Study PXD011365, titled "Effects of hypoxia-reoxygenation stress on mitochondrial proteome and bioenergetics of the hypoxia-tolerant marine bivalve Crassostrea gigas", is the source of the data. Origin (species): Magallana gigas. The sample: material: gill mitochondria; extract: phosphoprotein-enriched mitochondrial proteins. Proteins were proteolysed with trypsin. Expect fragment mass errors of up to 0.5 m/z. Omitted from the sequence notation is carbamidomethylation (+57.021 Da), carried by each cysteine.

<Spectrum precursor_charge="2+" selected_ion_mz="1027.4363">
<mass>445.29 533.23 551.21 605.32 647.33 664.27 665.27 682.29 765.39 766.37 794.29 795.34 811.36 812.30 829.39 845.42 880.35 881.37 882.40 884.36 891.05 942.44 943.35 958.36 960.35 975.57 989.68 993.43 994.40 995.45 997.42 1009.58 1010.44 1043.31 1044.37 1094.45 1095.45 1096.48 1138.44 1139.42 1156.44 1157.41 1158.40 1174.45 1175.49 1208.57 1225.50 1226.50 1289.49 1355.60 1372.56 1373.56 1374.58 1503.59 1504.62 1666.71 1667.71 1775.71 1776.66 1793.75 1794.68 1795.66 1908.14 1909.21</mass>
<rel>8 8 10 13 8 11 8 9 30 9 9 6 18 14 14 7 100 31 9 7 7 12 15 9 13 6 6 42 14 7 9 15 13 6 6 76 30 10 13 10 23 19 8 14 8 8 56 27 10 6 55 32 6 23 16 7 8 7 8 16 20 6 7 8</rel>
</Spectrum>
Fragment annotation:
y4: 445.29
y5: 605.32
y6: 765.39
y7: 880.35
y8: 993.43
y9: 1094.45
y10: 1225.50
y11: 1372.56
y12: 1503.59
y13: 1666.71
y14++: 891.05
b4: 551.21
b5: 682.29
b6: 829.39
b7: 960.35
b9: 1174.45
b10: 1289.49
b14: 1793.75
y10-NH3: 1208.57
y11-NH3: 1355.60
b4-H2O: 533.23
b5-H2O: 664.27
b6-H2O: 811.36
b7-H2O: 942.44
b7-NH3: 943.35
b8-H2O: 1043.31
b8-NH3: 1044.37
b9-H2O: 1156.44
b14-H2O: 1775.71
b14-NH3: 1776.66
y6 13C: 766.37
y7 13C: 881.37
y8 13C: 994.40
y9 13C: 1095.45
b9 13C: 1175.49
y10 13C: 1226.50
y11 13C: 1373.56
y12 13C: 1504.62
y13 13C: 1667.71
b14 13C: 1794.68
Peptide: SWNYMFMTLDCCAINK (99%)
Calculated monoisotopic mass: 2052.8566 Da
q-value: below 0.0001
Precursor neutral mass: 2052.858 Da
Residues whose order the peaks leave open: S1-W2, A13-I14, N15-K16